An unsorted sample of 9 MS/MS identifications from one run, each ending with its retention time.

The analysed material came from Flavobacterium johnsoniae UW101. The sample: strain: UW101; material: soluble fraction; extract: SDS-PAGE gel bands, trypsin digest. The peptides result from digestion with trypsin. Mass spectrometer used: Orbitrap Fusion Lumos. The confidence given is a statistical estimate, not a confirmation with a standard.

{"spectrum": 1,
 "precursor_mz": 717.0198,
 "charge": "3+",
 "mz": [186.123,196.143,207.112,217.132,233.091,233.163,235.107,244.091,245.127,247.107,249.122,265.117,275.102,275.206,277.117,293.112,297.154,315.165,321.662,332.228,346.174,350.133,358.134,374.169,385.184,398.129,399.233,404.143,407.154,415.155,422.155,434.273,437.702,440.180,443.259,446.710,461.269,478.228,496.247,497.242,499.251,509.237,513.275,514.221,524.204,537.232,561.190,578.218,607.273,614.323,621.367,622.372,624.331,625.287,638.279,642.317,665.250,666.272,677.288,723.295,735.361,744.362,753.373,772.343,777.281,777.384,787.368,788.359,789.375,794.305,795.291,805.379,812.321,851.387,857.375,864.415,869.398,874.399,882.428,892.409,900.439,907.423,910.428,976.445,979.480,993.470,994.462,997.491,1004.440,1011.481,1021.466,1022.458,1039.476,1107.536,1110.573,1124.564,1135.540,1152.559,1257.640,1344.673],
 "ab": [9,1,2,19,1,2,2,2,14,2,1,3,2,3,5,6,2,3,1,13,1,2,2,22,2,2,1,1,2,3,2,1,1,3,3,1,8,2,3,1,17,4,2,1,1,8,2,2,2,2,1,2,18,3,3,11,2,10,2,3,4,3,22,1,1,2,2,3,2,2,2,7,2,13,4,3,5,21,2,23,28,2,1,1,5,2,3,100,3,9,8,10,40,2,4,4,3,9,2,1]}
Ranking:
1. KVGNNEYSFIPFEYEGKK 99%
What each peak is: 186.123 -> internal GK, 207.112 -> internal SF-CO, 217.132 -> internal PF-CO, 235.107 -> internal SF, 244.091 -> internal NE, 245.127 -> internal PF, 249.122 -> internal FE-CO, 265.117 -> internal EY-CO, 275.102 -> internal EY-H2O, 275.206 -> y2, 277.117 -> internal FE, 293.112 -> internal EY, 297.154 -> internal EGK-H2O, 315.165 -> internal EGK, 321.662 -> b6++, 332.228 -> y3, 350.133 -> internal YEG, 358.134 -> internal NNE, 374.169 -> internal PFE, 399.233 -> b4, 404.143 -> internal EYE-H2O, 407.154 -> internal NEY, 415.155 -> internal GNNE, 422.155 -> internal EYE, 437.702 -> b8-H2O++, 440.180 -> internal FEY, 443.259 -> y4-H2O, 446.710 -> b8++, 461.269 -> y4, 478.228 -> internal YEGK, 496.247 -> b5-NH3, 499.251 -> y8++, 513.275 -> b5, 537.232 -> internal PFEY, 614.323 -> a6, 624.331 -> y5, 625.287 -> b6-NH3, 642.317 -> b6, 666.272 -> internal PFEYE, 723.295 -> internal PFEYEG, 735.361 -> y6-H2O, 753.373 -> y6, 777.384 -> a7, 787.368 -> b7-H2O, 788.359 -> b7-NH3, 805.379 -> b7, 864.415 -> a8, 874.399 -> b8-H2O, 882.428 -> y7-H2O, 892.409 -> b8, 900.439 -> y7, 979.480 -> y8-H2O, 993.470 -> b17-NH3++, 997.491 -> y8, 1011.481 -> a9, 1021.466 -> b9-H2O, 1022.458 -> b9-NH3, 1039.476 -> b9, 1110.573 -> y9, 1124.564 -> a10, 1135.540 -> b10-NH3, 1152.559 -> b10, 1257.640 -> y10, 1344.673 -> y11
Eluted at 31.1 min

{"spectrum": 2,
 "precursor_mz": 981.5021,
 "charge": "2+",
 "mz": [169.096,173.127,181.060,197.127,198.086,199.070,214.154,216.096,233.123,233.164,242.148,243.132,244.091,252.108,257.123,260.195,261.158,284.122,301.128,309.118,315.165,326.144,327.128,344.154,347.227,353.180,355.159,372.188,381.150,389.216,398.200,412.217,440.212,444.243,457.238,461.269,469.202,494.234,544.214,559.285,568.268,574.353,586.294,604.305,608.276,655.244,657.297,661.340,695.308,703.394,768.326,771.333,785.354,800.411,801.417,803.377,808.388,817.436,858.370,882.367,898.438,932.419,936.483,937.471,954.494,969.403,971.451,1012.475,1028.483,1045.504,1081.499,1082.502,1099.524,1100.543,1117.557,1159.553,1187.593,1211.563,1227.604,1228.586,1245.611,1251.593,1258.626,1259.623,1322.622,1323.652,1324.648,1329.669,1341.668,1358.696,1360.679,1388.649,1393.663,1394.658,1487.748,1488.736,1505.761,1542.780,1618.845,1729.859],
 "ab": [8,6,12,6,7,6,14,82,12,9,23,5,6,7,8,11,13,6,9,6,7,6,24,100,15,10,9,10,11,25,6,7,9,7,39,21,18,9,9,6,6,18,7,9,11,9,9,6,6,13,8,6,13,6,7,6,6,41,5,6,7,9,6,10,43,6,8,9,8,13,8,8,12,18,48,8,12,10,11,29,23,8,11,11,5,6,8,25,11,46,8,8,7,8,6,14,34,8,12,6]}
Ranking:
1. SQQLFLQYHNELNSLK 99%
What each peak is: 198.086 -> b2-H2O, 199.070 -> b2-NH3, 214.154 -> internal QL-CO, 216.096 -> b2, 233.164 -> internal LF-CO, 242.148 -> internal QL, 243.132 -> internal EL, 244.091 -> internal NE, 252.108 -> internal HN, 257.123 -> internal QQ, 260.195 -> y2, 261.158 -> internal LF, 301.128 -> internal YH, 315.165 -> internal LNS, 326.144 -> b3-H2O, 327.128 -> b3-NH3, 344.154 -> b3, 347.227 -> y3, 381.150 -> internal HNE, 389.216 -> internal QLF, 440.212 -> b4-NH3, 444.243 -> y4-NH3, 457.238 -> b4, 461.269 -> y4, 494.234 -> internal HNEL, 544.214 -> internal YHNE, 559.285 -> y9++, 574.353 -> y5, 586.294 -> b5-H2O, 604.305 -> b5, 703.394 -> y6, 800.411 -> y7-NH3, 801.417 -> y13-NH3++, 808.388 -> b13++, 817.436 -> y7, 936.483 -> y8-H2O, 937.471 -> y8-NH3, 954.494 -> y8, 1117.557 -> y9, 1227.604 -> y10-H2O, 1228.586 -> y10-NH3, 1245.611 -> y10, 1341.668 -> y11-NH3, 1358.696 -> y11, 1388.649 -> b11, 1487.748 -> y12-H2O, 1488.736 -> y12-NH3, 1505.761 -> y12, 1618.845 -> y13
Eluted at 33.3 min

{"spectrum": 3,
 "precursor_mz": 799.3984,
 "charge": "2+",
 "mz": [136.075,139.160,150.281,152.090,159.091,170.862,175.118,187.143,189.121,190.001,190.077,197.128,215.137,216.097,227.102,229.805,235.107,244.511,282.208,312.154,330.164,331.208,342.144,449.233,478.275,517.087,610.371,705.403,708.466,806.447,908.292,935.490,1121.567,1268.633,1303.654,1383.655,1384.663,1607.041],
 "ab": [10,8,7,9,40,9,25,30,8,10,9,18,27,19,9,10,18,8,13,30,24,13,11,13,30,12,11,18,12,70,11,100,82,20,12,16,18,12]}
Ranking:
1. LTDFWETNLFGVR 99%
What each peak is: 159.091 -> imm W, 175.118 -> y1, 187.143 -> a2, 197.128 -> b2-H2O, 215.137 -> b2, 216.097 -> internal TN, 312.154 -> b3-H2O, 330.164 -> b3, 331.208 -> y3, 478.275 -> y4, 705.403 -> y6, 806.447 -> y7, 935.490 -> y8, 1121.567 -> y9, 1268.633 -> y10, 1383.655 -> y11, 1384.663 -> y11 M+1
Eluted at 44.6 min

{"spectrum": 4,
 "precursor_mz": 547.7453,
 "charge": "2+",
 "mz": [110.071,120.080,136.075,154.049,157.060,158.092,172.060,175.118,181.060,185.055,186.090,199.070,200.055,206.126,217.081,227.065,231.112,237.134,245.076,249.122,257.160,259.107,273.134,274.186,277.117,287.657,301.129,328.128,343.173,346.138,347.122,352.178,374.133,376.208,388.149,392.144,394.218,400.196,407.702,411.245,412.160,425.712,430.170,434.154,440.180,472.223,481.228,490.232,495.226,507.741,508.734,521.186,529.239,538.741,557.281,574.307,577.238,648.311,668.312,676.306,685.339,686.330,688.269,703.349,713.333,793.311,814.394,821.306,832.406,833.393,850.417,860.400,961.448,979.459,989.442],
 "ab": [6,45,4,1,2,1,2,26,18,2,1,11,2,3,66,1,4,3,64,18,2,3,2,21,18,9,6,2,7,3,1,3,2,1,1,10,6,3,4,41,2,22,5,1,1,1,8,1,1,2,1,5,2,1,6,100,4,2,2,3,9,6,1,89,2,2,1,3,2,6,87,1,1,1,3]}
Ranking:
1. DEFEYHVR 99%
What each peak is: 110.071 -> imm H, 120.080 -> imm F, 136.075 -> imm Y, 158.092 -> y1-NH3, 175.118 -> y1, 217.081 -> a2, 227.065 -> b2-H2O, 237.134 -> internal HV, 245.076 -> b2, 249.122 -> internal EF-CO, 257.160 -> y2-NH3, 259.107 -> internal EF-H2O, 273.134 -> internal YH-CO, 274.186 -> y2, 277.117 -> internal EF, 287.657 -> y4++, 301.129 -> internal YH, 343.173 -> y5-H2O++, 352.178 -> y5++, 374.133 -> b3-H2O, 392.144 -> b3, 394.218 -> y3-NH3, 400.196 -> internal YHV, 411.245 -> y3, 412.160 -> internal EYH-H2O, 425.712 -> y6++, 430.170 -> internal EYH, 440.180 -> internal FEY, 481.228 -> y7-H2O++, 490.232 -> y7++, 521.186 -> b4, 529.239 -> internal EYHV, 538.741 -> precursor-H2O++, 557.281 -> y4-NH3, 574.307 -> y4, 577.238 -> internal FEYH, 685.339 -> y5-H2O, 686.330 -> y5-NH3, 703.349 -> y5, 793.311 -> a6, 821.306 -> b6, 832.406 -> y6-H2O, 833.393 -> y6-NH3, 850.417 -> y6, 961.448 -> y7-H2O, 979.459 -> y7
Eluted at 25.3 min

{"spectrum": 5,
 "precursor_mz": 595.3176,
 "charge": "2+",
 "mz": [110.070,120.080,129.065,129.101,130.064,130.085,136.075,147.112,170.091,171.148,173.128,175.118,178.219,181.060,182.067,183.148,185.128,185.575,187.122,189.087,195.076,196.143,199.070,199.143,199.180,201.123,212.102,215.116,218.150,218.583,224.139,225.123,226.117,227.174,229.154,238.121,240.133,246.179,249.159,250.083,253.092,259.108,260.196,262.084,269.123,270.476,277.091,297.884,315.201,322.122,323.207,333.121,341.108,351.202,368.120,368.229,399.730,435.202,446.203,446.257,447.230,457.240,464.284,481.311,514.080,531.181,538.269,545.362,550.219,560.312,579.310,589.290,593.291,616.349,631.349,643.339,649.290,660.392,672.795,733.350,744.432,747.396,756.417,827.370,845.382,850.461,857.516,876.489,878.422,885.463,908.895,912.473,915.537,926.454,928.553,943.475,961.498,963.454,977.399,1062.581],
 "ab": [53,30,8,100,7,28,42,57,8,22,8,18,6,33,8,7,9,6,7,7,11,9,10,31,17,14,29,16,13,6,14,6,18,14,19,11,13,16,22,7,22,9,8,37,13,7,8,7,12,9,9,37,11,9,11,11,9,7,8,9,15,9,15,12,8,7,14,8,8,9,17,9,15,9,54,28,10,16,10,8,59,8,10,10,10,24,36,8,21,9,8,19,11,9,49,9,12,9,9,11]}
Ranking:
1. NM[Oxidation]ALIALGQSR 99%
What each peak is: 175.118 -> y1, 262.084 -> b2, 269.123 -> b3-CH4SO, 333.121 -> b3, 446.203 -> b4, 447.230 -> y4, 560.312 -> y5, 631.349 -> y6, 744.432 -> y7, 857.516 -> y8, 928.553 -> y9
Eluted at 30.0 min

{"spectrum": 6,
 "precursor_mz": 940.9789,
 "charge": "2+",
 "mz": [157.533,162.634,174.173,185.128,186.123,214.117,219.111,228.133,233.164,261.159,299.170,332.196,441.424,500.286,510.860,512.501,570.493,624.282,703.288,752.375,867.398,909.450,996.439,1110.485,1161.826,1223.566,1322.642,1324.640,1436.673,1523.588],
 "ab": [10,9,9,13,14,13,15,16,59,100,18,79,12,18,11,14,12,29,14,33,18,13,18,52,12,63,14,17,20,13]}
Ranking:
1. LFALNVINEDKSESSSK 99%
What each peak is: 185.128 -> internal AL, 186.123 -> internal NV-CO, 214.117 -> internal NV, 219.111 -> internal FA, 228.133 -> internal LN, 233.164 -> a2, 261.159 -> b2, 299.170 -> internal ALN, 332.196 -> b3, 624.282 -> y6, 752.375 -> y7, 867.398 -> y8, 996.439 -> y9, 1110.485 -> y10, 1223.566 -> y11, 1322.642 -> y12, 1436.673 -> y13
Eluted at 32.5 min

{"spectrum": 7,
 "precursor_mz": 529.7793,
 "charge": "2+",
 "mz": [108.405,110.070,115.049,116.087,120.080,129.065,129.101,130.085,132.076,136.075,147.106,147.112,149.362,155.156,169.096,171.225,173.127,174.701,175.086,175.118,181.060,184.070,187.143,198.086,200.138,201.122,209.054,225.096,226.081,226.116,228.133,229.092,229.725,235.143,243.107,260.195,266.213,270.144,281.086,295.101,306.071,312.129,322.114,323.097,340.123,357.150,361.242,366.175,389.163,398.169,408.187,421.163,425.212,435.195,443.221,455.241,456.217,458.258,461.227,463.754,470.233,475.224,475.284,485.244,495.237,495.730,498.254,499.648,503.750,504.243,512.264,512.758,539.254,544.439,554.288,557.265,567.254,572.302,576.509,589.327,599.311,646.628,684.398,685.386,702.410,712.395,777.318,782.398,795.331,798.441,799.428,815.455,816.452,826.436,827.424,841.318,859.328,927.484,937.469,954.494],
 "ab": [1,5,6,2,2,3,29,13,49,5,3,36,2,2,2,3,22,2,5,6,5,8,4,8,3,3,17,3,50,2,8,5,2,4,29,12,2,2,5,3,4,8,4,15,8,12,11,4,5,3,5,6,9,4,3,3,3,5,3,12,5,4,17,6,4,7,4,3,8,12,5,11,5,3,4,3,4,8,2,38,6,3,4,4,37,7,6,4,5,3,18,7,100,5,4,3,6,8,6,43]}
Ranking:
1. NQNLNNTIK 99%
What each peak is: 129.101 -> y1-H2O, 130.085 -> y1-NH3, 147.112 -> y1, 200.138 -> internal NL-CO, 225.096 -> b2-H2O, 226.081 -> b2-NH3, 228.133 -> internal NL, 229.092 -> internal NN, 243.107 -> b2, 260.195 -> y2, 340.123 -> b3-NH3, 357.150 -> b3, 361.242 -> y3, 443.221 -> internal LNNT, 456.217 -> internal NLNN, 458.258 -> y4-NH3, 463.754 -> y8-H2O++, 470.233 -> b4, 475.284 -> y4, 567.254 -> b5-NH3, 572.302 -> y5-NH3, 589.327 -> y5, 684.398 -> y6-H2O, 685.386 -> y6-NH3, 702.410 -> y6, 798.441 -> y7-H2O, 799.428 -> y7-NH3, 816.452 -> y7, 927.484 -> y8-NH3
Eluted at 21.2 min

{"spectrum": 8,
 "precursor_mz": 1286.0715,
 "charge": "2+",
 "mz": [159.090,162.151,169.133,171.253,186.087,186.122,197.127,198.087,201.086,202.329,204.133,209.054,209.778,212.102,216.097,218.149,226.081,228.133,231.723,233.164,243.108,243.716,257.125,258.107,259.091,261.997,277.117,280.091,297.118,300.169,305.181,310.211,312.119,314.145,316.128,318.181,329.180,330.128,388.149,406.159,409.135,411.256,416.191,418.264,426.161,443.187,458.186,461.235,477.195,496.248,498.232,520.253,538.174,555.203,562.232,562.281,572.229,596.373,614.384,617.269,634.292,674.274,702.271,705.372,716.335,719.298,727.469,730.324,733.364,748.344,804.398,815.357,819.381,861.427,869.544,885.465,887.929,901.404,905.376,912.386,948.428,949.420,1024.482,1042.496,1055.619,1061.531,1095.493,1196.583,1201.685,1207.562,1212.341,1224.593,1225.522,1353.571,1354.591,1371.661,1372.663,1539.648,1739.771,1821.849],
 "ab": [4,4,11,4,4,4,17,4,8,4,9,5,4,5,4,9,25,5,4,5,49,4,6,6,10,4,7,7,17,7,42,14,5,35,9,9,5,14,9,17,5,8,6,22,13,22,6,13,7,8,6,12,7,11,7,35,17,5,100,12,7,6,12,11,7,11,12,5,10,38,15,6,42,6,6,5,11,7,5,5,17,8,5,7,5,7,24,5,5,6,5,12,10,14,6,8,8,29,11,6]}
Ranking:
1. NQAEEFISIWEEFEAGETNEAK 99%
What each peak is: 159.090 -> imm W, 198.087 -> internal TN-H2O, 201.086 -> internal AE, 216.097 -> internal TN, 218.149 -> y2, 226.081 -> b2-NH3, 243.108 -> b2, 258.107 -> internal EAG, 259.091 -> internal EE, 277.117 -> internal EF, 297.118 -> b3-NH3, 300.169 -> internal IW, 312.119 -> internal AEE-H2O, 314.145 -> b3, 316.128 -> internal WE, 329.180 -> y3-H2O, 330.128 -> internal AEE, 388.149 -> internal EEF-H2O, 406.159 -> internal EEF, 426.161 -> b4-NH3, 443.187 -> b4, 458.186 -> internal QAEE, 461.235 -> y4, 477.195 -> internal AEEF, 555.203 -> b5-NH3, 562.281 -> y5, 572.229 -> b5, 702.271 -> b6-NH3, 719.298 -> b6, 748.344 -> y7, 815.357 -> b7-NH3, 819.381 -> y8, 901.404 -> b8-H2O, 948.428 -> y9, 1095.493 -> y10, 1353.571 -> y12, 1539.648 -> y13, 1739.771 -> y15
Eluted at 48.7 min

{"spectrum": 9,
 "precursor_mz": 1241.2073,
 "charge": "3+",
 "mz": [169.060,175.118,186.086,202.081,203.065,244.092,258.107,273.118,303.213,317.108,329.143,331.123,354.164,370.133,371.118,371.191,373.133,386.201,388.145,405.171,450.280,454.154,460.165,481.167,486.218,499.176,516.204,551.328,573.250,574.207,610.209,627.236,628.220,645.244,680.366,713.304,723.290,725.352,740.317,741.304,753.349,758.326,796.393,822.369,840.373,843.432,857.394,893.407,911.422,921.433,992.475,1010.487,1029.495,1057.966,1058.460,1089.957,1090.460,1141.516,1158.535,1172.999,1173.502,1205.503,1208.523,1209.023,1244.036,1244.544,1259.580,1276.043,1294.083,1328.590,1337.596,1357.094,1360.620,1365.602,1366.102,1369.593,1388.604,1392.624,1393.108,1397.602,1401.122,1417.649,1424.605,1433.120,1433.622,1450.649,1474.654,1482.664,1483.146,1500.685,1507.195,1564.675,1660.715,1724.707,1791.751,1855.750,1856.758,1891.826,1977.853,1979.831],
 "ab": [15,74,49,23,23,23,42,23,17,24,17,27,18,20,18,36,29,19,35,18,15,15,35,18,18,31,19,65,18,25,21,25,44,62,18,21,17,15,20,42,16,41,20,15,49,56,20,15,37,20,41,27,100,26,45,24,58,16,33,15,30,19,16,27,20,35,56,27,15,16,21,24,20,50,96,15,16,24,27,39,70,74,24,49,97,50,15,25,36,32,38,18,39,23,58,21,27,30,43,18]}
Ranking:
1. ANSDQELVAGSVAATEHSVMC[Carbamidomethyl]M[Oxidation]GTTEGEYETFKR 90%
2. ANSDQELVAGSVAATEHSVM[Oxidation]C[Carbamidomethyl]MGTTEGEYETFKR 5%
Positional isomers that this scan does not fully resolve.
What each peak is for the first candidate: 169.060 -> b2-NH3, 175.118 -> y1, 186.086 -> b2, 202.081 -> internal NS, 203.065 -> internal SD, 244.092 -> internal DQ, 258.107 -> internal QE, 273.118 -> b3, 303.213 -> y2, 317.108 -> internal NSD, 331.123 -> internal SDQ, 370.133 -> b4-H2O, 371.118 -> b4-NH3, 371.191 -> internal QEL, 373.133 -> internal DQE, 388.145 -> b4, 450.280 -> y3, 460.165 -> internal SDQE, 486.218 -> internal DQEL, 499.176 -> b5-NH3, 516.204 -> b5, 551.328 -> y4, 627.236 -> b6-H2O, 628.220 -> b6-NH3, 645.244 -> b6, 680.366 -> y5, 740.317 -> b7-H2O, 741.304 -> b7-NH3, 758.326 -> b7, 840.373 -> b8-NH3, 843.432 -> y6, 857.394 -> b8, 1029.495 -> y8, 1057.966 -> y18-CH4SO++, 1058.460 -> y18-CH4SO++ M+1, 1089.957 -> y18++, 1090.460 -> y18++ M+1, 1141.516 -> y9-NH3, 1158.535 -> y9, 1172.999 -> b23-NH3++, 1173.502 -> b23-NH3++ M+1, 1244.036 -> y22-CH4SO++, 1244.544 -> y22-CH4SO++ M+1, 1259.580 -> y10, 1276.043 -> y22++, 1360.620 -> y11, 1365.602 -> y25-CH4SO++, 1366.102 -> y25-CH4SO++ M+1, 1388.604 -> y25-H2O++, 1397.602 -> y25++, 1401.122 -> y26-CH4SO++, 1417.649 -> y12, 1424.605 -> y26-NH3++, 1433.120 -> y26++, 1433.622 -> y26++ M+1, 1450.649 -> y27-CH4SO++, 1482.664 -> y27++, 1500.685 -> y13-CH4SO, 1564.675 -> y13, 1660.715 -> y14-CH4SO, 1724.707 -> y14, 1791.751 -> y15-CH4SO, 1855.750 -> y15, 1856.758 -> y15 M+1, 1977.853 -> y17-CH4SO
Eluted at 34.8 min